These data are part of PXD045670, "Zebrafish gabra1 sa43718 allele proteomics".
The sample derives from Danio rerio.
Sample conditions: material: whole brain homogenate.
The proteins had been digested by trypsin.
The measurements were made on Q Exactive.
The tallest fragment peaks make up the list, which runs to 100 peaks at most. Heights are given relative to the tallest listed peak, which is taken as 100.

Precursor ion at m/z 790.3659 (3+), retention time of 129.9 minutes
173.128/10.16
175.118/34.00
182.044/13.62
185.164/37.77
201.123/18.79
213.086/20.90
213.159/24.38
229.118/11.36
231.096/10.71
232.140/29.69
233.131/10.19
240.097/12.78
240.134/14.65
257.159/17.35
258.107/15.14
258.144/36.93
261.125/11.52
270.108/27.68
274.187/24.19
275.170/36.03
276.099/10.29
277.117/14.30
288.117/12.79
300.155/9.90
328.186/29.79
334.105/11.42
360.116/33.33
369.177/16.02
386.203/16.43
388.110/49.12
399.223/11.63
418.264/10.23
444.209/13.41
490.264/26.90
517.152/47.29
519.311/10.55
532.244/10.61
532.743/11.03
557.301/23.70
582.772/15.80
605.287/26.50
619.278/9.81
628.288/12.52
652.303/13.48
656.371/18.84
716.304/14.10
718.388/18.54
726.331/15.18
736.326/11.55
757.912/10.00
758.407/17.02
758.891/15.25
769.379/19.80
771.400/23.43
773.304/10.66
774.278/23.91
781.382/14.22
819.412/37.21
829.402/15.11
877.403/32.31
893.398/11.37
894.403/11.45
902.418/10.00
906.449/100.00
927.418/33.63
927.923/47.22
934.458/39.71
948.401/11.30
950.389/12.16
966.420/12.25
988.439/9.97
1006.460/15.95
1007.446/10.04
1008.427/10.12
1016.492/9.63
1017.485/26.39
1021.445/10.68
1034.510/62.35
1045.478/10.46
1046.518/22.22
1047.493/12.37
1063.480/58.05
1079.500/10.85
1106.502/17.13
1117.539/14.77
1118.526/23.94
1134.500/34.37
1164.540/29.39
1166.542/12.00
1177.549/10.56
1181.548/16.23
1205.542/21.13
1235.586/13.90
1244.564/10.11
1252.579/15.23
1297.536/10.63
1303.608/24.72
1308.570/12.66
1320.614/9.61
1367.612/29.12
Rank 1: ITDRFEDEGAATEYDHTTGLK
Confidence: confident, 99%
Molecular formula: C101H153N27O39 | Calculated mass: 2368.0819 Da | Bond coverage: 10 of 20 | Source protein: Microtubule-associated protein 1A isoform X1 (map1aa, A0A8M1QUZ1) | Precursor neutral mass: 2368.076 Da
Peaks accounted for: y4 = 418.264 | y5 = 519.311 | y6 = 656.371 | y7 = 771.400 | y7++ = 386.203 | y8 = 934.458 | y10 = 1164.540 | y10++ = 582.772 | y11 = 1235.586 | b7 = 877.403 | b8 = 1006.460 | b9 = 1063.480 | b9++ = 532.244 | b10 = 1134.500 | b11 = 1205.542 | y4-NH3++ = 201.123 | b8-H2O = 988.439 | a10 = 1106.502 | a11 = 1177.549 | b9++ 13C = 532.743